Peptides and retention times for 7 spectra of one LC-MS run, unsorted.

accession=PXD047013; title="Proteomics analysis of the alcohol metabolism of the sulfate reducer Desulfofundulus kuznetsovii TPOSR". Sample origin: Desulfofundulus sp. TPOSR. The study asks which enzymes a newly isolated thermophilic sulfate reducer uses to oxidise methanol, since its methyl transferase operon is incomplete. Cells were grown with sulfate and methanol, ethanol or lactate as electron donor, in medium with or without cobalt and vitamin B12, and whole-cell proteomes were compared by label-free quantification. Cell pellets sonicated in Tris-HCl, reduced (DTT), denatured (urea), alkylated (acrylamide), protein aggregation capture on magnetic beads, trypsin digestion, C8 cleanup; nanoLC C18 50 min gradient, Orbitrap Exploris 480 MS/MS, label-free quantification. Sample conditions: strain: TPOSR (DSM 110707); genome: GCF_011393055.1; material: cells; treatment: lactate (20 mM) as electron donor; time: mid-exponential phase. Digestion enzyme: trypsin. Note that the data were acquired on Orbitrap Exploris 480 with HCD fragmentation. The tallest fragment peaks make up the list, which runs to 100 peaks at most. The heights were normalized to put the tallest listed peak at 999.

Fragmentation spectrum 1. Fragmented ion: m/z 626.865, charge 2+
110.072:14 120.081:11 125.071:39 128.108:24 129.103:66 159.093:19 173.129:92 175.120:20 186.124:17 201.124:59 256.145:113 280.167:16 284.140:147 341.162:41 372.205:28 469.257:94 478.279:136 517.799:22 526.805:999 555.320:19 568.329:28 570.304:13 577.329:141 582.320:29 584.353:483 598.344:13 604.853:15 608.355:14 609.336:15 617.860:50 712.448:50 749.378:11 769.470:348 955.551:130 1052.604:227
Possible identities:
- VTPWGKPALGAR (confidence 99%)
Peak labels: [(175.120, "y1"), (584.353, "y6"), (712.448, "y7"), (769.470, "y8"), (955.551, "y9"), (478.279, "y9++"), (1052.604, "y10"), (526.805, "y10++"), (577.329, "y11++"), (201.124, "b2"), (568.329, "y11-H2O++"), (280.167, "b3-H2O"), (173.129, "a2"), (617.860, "p-H2O++"), (186.124, "int. GK"), (256.145, "int. PW-CO"), (284.140, "int. PW"), (341.162, "int. PWG"), (372.205, "int. WGK"), (469.257, "int. PWGK"), (159.093, "W immonium")]
Recorded at 21.6 min

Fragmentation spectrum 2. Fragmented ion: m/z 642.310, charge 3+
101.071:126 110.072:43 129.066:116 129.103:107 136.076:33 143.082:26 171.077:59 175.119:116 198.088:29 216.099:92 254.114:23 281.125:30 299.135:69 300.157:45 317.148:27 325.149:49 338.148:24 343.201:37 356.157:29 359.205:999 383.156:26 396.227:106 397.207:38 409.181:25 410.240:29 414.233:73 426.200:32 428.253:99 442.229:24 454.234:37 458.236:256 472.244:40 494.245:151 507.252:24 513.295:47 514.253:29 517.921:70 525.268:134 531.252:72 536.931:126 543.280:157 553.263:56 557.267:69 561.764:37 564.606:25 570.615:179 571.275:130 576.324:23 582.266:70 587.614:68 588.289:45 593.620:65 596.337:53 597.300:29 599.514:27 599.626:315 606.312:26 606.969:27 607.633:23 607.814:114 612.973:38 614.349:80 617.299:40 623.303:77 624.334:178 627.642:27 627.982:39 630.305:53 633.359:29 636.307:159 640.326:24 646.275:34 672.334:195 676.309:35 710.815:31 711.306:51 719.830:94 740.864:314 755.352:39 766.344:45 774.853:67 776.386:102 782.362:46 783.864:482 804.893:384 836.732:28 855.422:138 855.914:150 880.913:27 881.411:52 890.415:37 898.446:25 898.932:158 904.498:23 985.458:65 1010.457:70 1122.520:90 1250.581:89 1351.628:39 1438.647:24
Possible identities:
- GASTGAHEAVELRDGDPSR (confidence 99%)
Peak labels: [(175.119, "y1"), (359.205, "y3"), (531.252, "y5"), (646.275, "y6"), (458.236, "y8++"), (607.814, "y11++"), (672.334, "y12++"), (740.864, "y13++"), (776.386, "y14++"), (804.893, "y15++"), (855.422, "y16++"), (570.615, "y16+++"), (898.932, "y17++"), (599.626, "y17+++"), (623.303, "y18+++"), (129.066, "b2"), (216.099, "b3"), (317.148, "b4"), (582.266, "b7"), (711.306, "b8"), (356.157, "b8++"), (881.411, "b10"), (1010.457, "b11"), (640.326, "b13++"), (783.864, "b16++"), (898.446, "y8-NH3"), (890.415, "y17-NH3++"), (198.088, "b3-H2O"), (299.135, "b4-H2O"), (553.263, "b12-H2O++"), (774.853, "b16-H2O++"), (101.071, "a2"), (636.307, "p-H2O+++"), (300.157, "int. EAV"), (338.148, "int. AHE"), (110.072, "H immonium")]
Recorded at 12.4 min

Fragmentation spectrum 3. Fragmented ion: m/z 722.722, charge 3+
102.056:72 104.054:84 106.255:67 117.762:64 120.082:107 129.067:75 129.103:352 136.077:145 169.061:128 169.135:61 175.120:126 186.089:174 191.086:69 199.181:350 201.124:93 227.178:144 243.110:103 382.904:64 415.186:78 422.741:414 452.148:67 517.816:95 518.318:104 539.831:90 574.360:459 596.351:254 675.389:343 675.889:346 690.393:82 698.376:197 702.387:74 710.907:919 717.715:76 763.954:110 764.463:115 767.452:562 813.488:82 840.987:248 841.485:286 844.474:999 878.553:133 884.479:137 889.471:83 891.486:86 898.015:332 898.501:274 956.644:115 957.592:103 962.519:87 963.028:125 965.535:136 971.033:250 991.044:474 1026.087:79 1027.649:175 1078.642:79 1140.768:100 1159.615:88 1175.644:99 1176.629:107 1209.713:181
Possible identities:
- GQGENFLASDIPALLAHTRR (confidence 99%)
Peak labels: [(175.120, "y1"), (517.816, "y9++"), (574.360, "y10++"), (675.389, "y12++"), (710.907, "y13++"), (767.452, "y14++"), (840.987, "y15++"), (898.015, "y16++"), (962.519, "y17++"), (991.044, "y18++"), (186.089, "b2"), (243.110, "b3"), (702.387, "y13-NH3++"), (169.061, "b2-NH3"), (102.056, "E immonium"), (120.082, "F immonium"), (518.318, "y9++ iso1"), (675.889, "y12++ iso1"), (841.485, "y15++ iso1"), (963.028, "y17++ iso1")]
Recorded at 48.9 min

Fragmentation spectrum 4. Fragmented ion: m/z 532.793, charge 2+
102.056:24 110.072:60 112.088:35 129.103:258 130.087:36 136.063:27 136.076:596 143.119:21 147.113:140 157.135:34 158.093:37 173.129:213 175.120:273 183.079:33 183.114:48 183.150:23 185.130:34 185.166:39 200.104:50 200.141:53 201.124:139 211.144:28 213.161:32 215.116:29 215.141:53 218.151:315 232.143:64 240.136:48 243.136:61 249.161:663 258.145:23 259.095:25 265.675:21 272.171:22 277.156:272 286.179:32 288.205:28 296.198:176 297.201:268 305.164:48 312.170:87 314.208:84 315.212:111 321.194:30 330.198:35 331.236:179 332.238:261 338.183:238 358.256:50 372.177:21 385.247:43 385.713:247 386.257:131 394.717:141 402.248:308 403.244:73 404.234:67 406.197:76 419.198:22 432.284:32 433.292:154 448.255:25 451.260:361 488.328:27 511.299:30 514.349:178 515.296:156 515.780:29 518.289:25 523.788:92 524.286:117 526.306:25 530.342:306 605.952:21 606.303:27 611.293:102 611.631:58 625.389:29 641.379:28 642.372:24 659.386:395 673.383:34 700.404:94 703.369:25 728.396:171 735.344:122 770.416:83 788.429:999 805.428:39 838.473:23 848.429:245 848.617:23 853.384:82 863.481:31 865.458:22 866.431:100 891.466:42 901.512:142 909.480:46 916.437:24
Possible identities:
- YLEEKGLGR (confidence 99%)
Peak labels: [(175.120, "y1"), (232.143, "y2"), (402.248, "y4"), (530.342, "y5"), (265.675, "y5++"), (659.386, "y6"), (330.198, "y6++"), (788.429, "y7"), (394.717, "y7++"), (901.512, "y8"), (451.260, "y8++"), (277.156, "b2"), (406.197, "b3"), (158.093, "y1-NH3"), (215.116, "y2-NH3"), (641.379, "y6-H2O"), (321.194, "y6-H2O++"), (770.416, "y7-H2O"), (385.713, "y7-H2O++"), (249.161, "a2"), (523.788, "p-H2O++"), (215.141, "int. LE-CO"), (240.136, "int. EK-H2O"), (243.136, "int. LE"), (258.145, "int. EK"), (259.095, "int. EE"), (372.177, "int. LEE"), (102.056, "E immonium"), (112.088, "R-NH3 immonium"), (136.076, "Y immonium"), (524.286, "p-H2O++ iso1")]
Recorded at 13.3 min

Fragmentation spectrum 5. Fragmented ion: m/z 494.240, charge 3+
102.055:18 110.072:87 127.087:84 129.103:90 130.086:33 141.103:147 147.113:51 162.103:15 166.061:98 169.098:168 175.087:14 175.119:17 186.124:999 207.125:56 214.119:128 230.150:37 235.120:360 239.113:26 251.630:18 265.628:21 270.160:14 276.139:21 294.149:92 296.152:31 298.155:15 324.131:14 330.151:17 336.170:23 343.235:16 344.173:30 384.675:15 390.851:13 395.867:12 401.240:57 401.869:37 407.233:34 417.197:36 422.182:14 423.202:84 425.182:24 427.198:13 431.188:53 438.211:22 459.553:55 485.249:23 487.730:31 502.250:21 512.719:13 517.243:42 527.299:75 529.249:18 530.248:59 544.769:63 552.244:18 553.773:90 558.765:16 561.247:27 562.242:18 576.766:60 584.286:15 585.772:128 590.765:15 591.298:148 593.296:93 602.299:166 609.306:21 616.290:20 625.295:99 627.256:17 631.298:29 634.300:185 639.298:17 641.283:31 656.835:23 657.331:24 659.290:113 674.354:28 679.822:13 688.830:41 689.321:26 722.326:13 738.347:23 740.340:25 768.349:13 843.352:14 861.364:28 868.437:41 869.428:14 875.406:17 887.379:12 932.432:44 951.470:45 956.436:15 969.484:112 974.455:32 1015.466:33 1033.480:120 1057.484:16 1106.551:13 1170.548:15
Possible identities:
- NVPHTGHEW(ox)LM(ox)K (confidence 90%)
Peak labels: [(147.113, "y1"), (294.149, "y2"), (407.233, "y3"), (609.306, "y4"), (738.347, "y5"), (875.406, "y6"), (438.211, "y6++"), (932.432, "y7"), (1033.480, "y8"), (517.243, "y8++"), (1170.548, "y9"), (585.772, "y9++"), (390.851, "y9+++"), (634.300, "y10++"), (423.202, "y10+++"), (214.119, "b2"), (129.103, "y1-H2O"), (130.086, "y1-NH3"), (230.150, "y2-CH4SO"), (276.139, "y2-H2O"), (343.235, "y3-CH4SO"), (591.298, "y4-H2O"), (674.354, "y5-CH4SO"), (868.437, "y7-CH4SO"), (969.484, "y8-CH4SO"), (1015.466, "y8-H2O"), (553.773, "y9-CH4SO++"), (576.766, "y9-H2O++"), (602.299, "y10-CH4SO++"), (625.295, "y10-H2O++"), (659.290, "b11-NH3++"), (186.124, "a2"), (207.125, "int. PH-CO"), (235.120, "int. PH"), (239.113, "int. HT"), (324.131, "int. GHE"), (336.170, "int. PHT"), (425.182, "int. TGHE"), (530.248, "int. PHTGH"), (102.055, "E immonium"), (110.072, "H immonium")]
Recorded at 10.8 min

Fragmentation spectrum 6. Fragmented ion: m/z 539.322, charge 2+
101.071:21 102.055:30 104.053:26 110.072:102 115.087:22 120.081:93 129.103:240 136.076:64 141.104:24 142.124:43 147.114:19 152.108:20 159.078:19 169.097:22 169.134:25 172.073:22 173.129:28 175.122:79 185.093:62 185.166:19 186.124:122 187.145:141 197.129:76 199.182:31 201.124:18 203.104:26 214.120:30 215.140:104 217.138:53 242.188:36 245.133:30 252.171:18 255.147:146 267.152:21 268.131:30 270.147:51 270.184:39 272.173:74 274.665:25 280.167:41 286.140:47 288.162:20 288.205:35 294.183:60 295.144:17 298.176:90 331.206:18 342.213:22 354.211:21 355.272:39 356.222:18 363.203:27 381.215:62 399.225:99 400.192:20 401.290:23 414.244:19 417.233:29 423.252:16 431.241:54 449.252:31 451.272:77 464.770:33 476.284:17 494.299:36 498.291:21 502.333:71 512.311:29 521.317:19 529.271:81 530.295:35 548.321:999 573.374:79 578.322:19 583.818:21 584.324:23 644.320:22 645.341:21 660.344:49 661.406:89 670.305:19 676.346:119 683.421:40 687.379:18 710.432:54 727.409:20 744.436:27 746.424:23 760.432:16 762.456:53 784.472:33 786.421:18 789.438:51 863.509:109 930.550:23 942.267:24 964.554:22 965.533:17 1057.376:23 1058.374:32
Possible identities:
- LTTTLPPVHV (confidence 99%)
Peak labels: [(255.147, "y2"), (354.211, "y3"), (451.272, "y4"), (548.321, "y5"), (274.665, "y5++"), (661.406, "y6"), (331.206, "y6++"), (762.456, "y7"), (863.509, "y8"), (964.554, "y9"), (215.140, "b2"), (417.233, "b4"), (744.436, "y7-H2O"), (423.252, "y8-H2O++"), (197.129, "b2-H2O"), (298.176, "b3-H2O"), (399.225, "b4-H2O"), (512.311, "b5-H2O"), (187.145, "a2"), (185.093, "int. TT-H2O"), (203.104, "int. TT"), (294.183, "int. PPV"), (431.241, "int. PPVH"), (110.072, "H immonium")]
Recorded at 27.3 min

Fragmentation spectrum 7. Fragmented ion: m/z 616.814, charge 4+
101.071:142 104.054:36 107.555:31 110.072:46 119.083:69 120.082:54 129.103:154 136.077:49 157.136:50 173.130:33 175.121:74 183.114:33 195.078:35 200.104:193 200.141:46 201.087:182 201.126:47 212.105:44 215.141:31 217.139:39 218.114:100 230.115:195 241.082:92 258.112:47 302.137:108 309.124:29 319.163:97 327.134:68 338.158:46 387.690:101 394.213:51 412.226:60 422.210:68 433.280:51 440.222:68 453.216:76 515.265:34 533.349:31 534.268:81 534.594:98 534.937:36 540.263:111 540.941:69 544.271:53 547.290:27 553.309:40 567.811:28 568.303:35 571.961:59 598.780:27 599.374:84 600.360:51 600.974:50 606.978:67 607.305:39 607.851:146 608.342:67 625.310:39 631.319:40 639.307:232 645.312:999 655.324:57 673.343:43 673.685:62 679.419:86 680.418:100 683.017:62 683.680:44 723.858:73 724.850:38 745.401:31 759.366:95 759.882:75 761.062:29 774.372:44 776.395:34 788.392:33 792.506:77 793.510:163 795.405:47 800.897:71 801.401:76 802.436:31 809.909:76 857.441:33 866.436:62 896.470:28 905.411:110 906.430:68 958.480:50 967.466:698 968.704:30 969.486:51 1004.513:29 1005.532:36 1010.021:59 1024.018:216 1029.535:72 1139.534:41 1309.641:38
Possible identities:
- YRSHMVMPHGIHATISDLVTQA (confidence 99%)
Peak labels: [(218.114, "y2"), (319.163, "y3"), (1029.535, "y19++"), (515.265, "y19++++"), (544.271, "b4"), (338.158, "b5++"), (774.372, "b6"), (387.690, "b6++"), (905.411, "b7"), (453.216, "b7++"), (1139.534, "b9"), (598.780, "b10++"), (1309.641, "b11"), (655.324, "b11++"), (723.858, "b12++"), (759.366, "b13++"), (809.909, "b14++"), (540.263, "b14+++"), (866.436, "b15++"), (606.978, "b16+++"), (967.466, "b17++"), (645.312, "b17+++"), (1024.018, "b18++"), (683.017, "b18+++"), (200.104, "y2-H2O"), (201.087, "y2-NH3"), (302.137, "y3-NH3"), (800.897, "b14-H2O++"), (857.441, "b15-H2O++"), (958.480, "b17-H2O++"), (173.130, "int. IS-CO"), (183.114, "int. IS-H2O"), (201.126, "int. IS"), (212.105, "int. TQ-H2O"), (215.141, "int. TI"), (230.115, "int. TQ"), (101.071, "Q immonium"), (104.054, "M immonium"), (110.072, "H immonium"), (136.077, "Y immonium"), (801.401, "b14-H2O++ iso1")]
Recorded at 27.9 min